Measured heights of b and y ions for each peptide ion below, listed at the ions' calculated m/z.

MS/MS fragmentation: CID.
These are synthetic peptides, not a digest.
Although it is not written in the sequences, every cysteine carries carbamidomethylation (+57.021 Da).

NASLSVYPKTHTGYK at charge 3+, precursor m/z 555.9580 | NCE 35
1. 740.893|100 <y13++>
2. 640.835|26 <y11++>
3. 697.377|22 <y12++>
4. 776.412|11 <y14++>
5. 186.087|10 <b2>
6. 547.785|6 <y9++>
7. 597.319|5 <y10++>
8. 466.253|3 <y8++>
9. 531.285|2 <b10++>
10. 273.119|2 <b3>
11. 760.381|1 <b14++>
12. 706.352|1 <y6>
13. 386.203|1 <b4>
14. 417.727|1 <y7++>
15. 473.235|1 <b5>
16. 353.680|1 <y6++>
17. 572.304|1 <b6>
18. 931.500|1 <y8>
19. 303.156|1 <y5++>
20. 468.245|1 <y4>
21. 735.367|1 <b7>
22. 605.304|1 <y5>
23. 1094.563|1 <y9>
24. 310.176|1 <y2>

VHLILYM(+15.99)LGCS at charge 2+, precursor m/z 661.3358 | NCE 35
1. 608.815|100 <b10++>
2. 739.450|52 <b6>
3. 576.387|43 <b5>
4. 583.221|41 <y5>
5. 746.285|39 <y6>
6. 999.570|36 <b8>
7. 886.486|36 <b7>
8. 1056.591|31 <b9>
9. 859.369|24 <y7>
10. 463.303|18 <b4>
11. 436.186|18 <y4>
12. 528.799|11 <b9++>
13. 350.219|10 <b3>
14. 266.081|8 <y2>
15. 323.102|7 <y3>
16. 972.453|4 <y8>
17. 500.288|4 <b8++>
18. 1085.537|3 <y9>
19. 237.135|3 <b2>
20. 443.746|3 <b7++>
21. 611.802|1 <y10++>
22. 1216.622|1 <b10>
23. 1222.596|1 <y10>

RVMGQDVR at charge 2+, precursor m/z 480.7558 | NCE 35
1. 687.324|100 <b6>
2. 274.187|70 <y2>
3. 786.393|11 <b7>
4. 175.119|11 <y1>
5. 804.403|6 <y7>
6. 705.335|3 <y6>
7. 444.239|2 <b4>
8. 572.297|2 <b5>
9. 387.217|2 <b3>
10. 402.705|2 <y7++>
11. 574.294|2 <y5>
12. 389.214|2 <y3>
13. 256.177|2 <b2>
14. 353.171|1 <y6++>
15. 393.700|1 <b7++>
16. 259.140|1 <y4++>
17. 517.273|1 <y4>
18. 344.166|1 <b6++>

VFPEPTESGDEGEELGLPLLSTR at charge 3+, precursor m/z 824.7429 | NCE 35
1. 686.420|100 <y6>
2. 1113.542|94 <y21++>
3. 856.525|57 <y8>
4. 800.383|25 <b7>
5. 1000.495|22 <y19++>
6. 799.504|19 <y7>
7. 793.407|18 <y15++>
8. 1503.612|13 <b14>
9. 969.609|11 <y9>
10. 343.713|11 <y6++>
11. 344.197|11 <b3>
12. 473.239|11 <b4>
13. 671.340|9 <b6>
14. 764.896|8 <y14++>
15. 707.383|7 <y13++>
16. 1374.570|7 <b13>
17. 1059.463|6 <b10>
18. 1786.802|5 <b17>
19. 1673.718|5 <b16>
20. 363.199|5 <y3>
21. 476.283|4 <y4>
22. 1098.652|4 <y10>
23. 1188.505|4 <b11>
24. 485.308|4 <y9++>
25. 887.415|4 <b8>
26. 400.255|4 <y7++>
27. 589.367|3 <y5>
28. 247.144|3 <b2>
29. 836.923|3 <y16++>
30. 901.444|3 <y17++>
31. 570.292|3 <b5>
32. 614.351|2 <y11++>
33. 944.436|1 <b9>
34. 1284.716|1 <y12>
35. 1245.527|1 <b12>
36. 1616.696|1 <b15>
37. 1227.694|1 <y11>
38. 276.167|1 <y2>
39. 1528.785|1 <y14>

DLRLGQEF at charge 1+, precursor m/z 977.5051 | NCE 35
1. 862.478|100 <y7>
2. 812.426|9 <b7>
3. 749.394|3 <y6>
4. 683.383|2 <b6>
5. 385.219|1 <b3>
6. 593.293|1 <y5>
7. 555.325|1 <b5>
8. 498.303|1 <b4>
9. 480.209|1 <y4>
10. 423.187|1 <y3>
11. 295.129|1 <y2>